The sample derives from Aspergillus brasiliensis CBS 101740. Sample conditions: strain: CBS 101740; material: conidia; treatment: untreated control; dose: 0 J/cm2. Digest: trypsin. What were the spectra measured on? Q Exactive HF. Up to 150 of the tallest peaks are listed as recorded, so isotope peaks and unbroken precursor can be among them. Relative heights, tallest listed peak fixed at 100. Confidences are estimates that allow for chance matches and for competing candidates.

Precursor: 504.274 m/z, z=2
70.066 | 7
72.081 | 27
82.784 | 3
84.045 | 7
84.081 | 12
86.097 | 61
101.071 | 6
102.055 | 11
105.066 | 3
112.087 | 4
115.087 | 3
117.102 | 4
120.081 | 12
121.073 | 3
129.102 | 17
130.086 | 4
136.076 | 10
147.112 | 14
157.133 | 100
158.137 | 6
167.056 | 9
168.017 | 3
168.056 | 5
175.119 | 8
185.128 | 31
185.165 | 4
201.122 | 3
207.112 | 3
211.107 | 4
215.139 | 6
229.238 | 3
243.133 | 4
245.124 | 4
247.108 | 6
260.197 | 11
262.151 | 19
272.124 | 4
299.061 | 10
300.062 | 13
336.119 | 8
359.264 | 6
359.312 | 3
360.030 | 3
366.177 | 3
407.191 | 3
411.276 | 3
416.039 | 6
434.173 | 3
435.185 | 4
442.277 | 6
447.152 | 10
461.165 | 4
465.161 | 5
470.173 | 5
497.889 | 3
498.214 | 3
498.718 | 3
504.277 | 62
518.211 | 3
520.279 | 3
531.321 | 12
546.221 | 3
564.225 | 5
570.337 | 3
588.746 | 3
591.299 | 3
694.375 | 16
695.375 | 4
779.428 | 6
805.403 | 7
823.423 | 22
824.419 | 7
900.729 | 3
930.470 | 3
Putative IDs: {"ALEYGDVIK": "99%"}
Mods: none
Chemical formula: C46H74N10O15
Calculated monoisotopic mass: 1006.5335 Da
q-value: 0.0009
From protein: Pentafunctional AROM polypeptide (ASPBRDRAFT_506980, A0A1L9UP61)
Protein positions: 1201-1209
Protein's organism: Aspergillus brasiliensis
Neutral mass: 1006.533 Da
Assigned peaks: 72.081 -> immonium V; 84.045 -> immonium E-H2O; 84.081 -> immonium K-NH3; 86.097 -> immonium L/I; 102.055 -> immonium E; 129.102 -> y1-H2O; 130.086 -> y1-NH3; 136.076 -> immonium Y; 147.112 -> y1; 157.133 -> a2; 158.137 -> a2 isotope; 185.128 -> b2; 215.139 -> internal LE-CO; 243.133 -> internal LE; 260.197 -> y2; 272.124 -> internal GDV; 336.119 -> internal YGD; 359.264 -> y3; 435.185 -> internal YGDV; 465.161 -> internal EYGD; 504.277 -> p++; 531.321 -> y5; 694.375 -> y6; 695.375 -> y6 isotope; 805.403 -> y7-H2O; 823.423 -> y7; 824.419 -> y7 isotope